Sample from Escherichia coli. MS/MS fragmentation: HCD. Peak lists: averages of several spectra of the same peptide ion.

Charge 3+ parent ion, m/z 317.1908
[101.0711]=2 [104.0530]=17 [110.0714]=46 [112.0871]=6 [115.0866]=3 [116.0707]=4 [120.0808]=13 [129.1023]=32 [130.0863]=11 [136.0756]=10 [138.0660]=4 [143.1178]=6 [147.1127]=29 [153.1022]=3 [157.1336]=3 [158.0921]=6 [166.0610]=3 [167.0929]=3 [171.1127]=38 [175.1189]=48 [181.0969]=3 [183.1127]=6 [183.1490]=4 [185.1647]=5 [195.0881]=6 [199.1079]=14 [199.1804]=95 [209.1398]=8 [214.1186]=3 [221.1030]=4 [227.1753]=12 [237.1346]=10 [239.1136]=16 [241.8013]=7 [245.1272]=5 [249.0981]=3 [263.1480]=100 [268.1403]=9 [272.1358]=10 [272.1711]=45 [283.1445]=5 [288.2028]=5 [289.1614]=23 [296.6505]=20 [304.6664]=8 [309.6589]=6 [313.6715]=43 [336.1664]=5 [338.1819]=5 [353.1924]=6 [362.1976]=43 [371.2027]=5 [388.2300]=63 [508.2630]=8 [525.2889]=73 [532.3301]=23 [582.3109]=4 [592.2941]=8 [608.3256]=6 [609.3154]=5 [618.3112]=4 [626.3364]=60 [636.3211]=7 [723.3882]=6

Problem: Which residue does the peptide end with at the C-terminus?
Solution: Residue: arginine (R).

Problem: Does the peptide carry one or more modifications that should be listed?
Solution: Nope.

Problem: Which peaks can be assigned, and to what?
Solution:
| m/z | ion |
|---|---|
| 175.1189 | y1 +R |
| 289.1614 | y2 +N |
| 388.2300 | y3 +V |
| 525.2889 | y4 +H |
| 263.1480 | y4++ |
| 626.3364 | y5 +T |
| 313.6715 | y5++ |
| 723.3882 | y6 +P |
| 362.1976 | y6++ |
| 241.8013 | y6+++ |
| 227.1753 | b2 +LL |
| 158.0921 | y1-NH3 |
| 272.1358 | y2-NH3 |
| 371.2027 | y3-NH3 |
| 508.2630 | y4-NH3 |
| 608.3256 | y5-H2O |
| 609.3154 | y5-NH3 |
| 304.6664 | y5-H2O++ |
| 353.1924 | y6-H2O++ |
| 199.1804 | a2 |
| 171.1127 | PT-CO internal |
| 181.0969 | PT-H2O internal |
| 199.1079 | PT internal |
| 209.1398 | HV-CO internal |
| 214.1186 | VN internal |
| 221.1030 | TH-H2O internal |
| 237.1346 | HV internal |
| 239.1136 | TH internal |
| 336.1664 | PTH internal |
| 338.1819 | THV internal |
| 110.0714 | H immonium |
| 112.0871 | R-NH3 immonium |

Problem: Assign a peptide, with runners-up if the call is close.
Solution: LLPTHVNR (prob. 0.99)